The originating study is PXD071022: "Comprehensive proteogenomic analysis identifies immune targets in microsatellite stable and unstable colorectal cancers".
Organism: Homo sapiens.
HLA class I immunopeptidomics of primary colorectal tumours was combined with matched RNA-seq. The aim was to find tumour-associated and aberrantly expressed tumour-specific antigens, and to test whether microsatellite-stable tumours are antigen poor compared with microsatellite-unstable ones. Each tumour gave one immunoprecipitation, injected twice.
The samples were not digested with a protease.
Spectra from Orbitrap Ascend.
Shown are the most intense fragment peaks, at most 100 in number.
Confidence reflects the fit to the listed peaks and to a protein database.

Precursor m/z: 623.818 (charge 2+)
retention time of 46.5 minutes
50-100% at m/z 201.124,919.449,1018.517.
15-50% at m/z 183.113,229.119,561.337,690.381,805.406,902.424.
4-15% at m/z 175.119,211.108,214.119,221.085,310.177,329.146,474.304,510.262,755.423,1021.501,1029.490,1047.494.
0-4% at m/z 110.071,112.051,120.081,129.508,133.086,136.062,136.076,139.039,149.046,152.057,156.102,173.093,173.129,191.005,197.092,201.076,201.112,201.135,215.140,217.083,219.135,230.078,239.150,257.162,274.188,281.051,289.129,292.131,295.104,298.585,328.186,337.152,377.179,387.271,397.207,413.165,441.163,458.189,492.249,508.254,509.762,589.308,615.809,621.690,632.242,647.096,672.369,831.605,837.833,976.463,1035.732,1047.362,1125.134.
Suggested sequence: EVVNDESSLVR, 99%
Modified residues: none
Elemental formula: C51H87N15O21
Intensity explained: 73%
Bonds covered: 9 of 10
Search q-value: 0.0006
Protein: Beta-secretase 2 (BACE2, Q9Y5Z0)
Neutral mass: 1245.621 Da
Order taken from the database: E1-V2
Peak identities: 175.119: y1, 201.124: a2, 211.108: b2-H2O, 214.119: int VN, 217.083: int ES, 229.119: b2, 230.078: int ND, 257.162: y2-NH3, 274.188: y2, 310.177: b3-H2O, 328.186: b3, 329.146: int VND, 387.271: y3, 458.189: int VNDE, 474.304: y4, 509.762: y9++, 561.337: y5, 672.369: y6-H2O, 690.381: y6, 805.406: y7, 902.424: y8-NH3, 919.449: y8, 1018.517: y9